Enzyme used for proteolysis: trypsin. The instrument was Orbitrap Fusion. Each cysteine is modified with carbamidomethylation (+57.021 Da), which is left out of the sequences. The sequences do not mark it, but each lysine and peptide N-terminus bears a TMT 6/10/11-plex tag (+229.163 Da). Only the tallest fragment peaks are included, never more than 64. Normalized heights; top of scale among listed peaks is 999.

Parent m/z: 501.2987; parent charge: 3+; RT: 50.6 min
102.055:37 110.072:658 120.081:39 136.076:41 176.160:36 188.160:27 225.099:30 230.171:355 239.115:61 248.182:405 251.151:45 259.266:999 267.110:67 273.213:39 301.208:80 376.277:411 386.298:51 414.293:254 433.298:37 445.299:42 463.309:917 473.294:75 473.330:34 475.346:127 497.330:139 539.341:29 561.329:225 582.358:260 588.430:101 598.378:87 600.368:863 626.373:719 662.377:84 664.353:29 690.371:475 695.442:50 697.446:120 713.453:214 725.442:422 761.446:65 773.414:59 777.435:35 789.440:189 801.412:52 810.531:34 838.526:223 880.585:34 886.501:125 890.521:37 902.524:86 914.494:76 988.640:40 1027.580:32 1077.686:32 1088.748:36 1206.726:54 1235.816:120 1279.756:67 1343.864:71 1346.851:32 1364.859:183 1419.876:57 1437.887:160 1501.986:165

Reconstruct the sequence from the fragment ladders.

The precursor at m/z 501.2987 with charge 3+ has a neutral mass of 1500.874 Da.

y ions, from the C-terminus, starting at water plus a proton (19.018):
y1 376.277: +357.259 = K(+229.16)
y2 463.309: +87.032 = S
y3 600.368: +137.059 = H
y4 713.453: +113.085 = L/I
Gap from the last y ion to MH+: 788.43 = an unassigned stretch

Take a proton (1.007) as the start and read the b series from the N-terminus:
b1 301.208: +300.201 = A with the terminal +229.16
b2 414.293: +113.085 = L/I
b3 561.329: +147.036 = M(+15.99)
b4 690.371: +129.042 = E
b5 789.440: +99.069 = V
b6 902.524: +113.084 = L/I
Gap from the last b ion to MH+ - H2O: 581.35 = an unassigned stretch

Matched peptide: ALM[Oxidation]EVLHSK. Calculated mass: 1500.874 Da. These steps cannot tell L from I.

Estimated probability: 0.99
Ion assignments: 102.055 (E immonium), 110.072 (H immonium), 225.099 (internal-HS), 230.171 (tag ion), 251.151 (internal-LH), 273.213 (a1), 301.208 (b1), 376.277 (y1), 386.298 (a2), 414.293 (b2), 445.299 (y2-H2O), 463.309 (y2), 497.330 (b3-CH4SO), 561.329 (b3), 582.358 (y3-H2O), 600.368 (y3), 626.373 (b4-CH4SO), 662.377 (a4), 690.371 (b4), 695.442 (y4-H2O), 713.453 (y4), 725.442 (b5-CH4SO), 761.446 (a5), 789.440 (b5), 838.526 (b6-CH4SO), 902.524 (b6)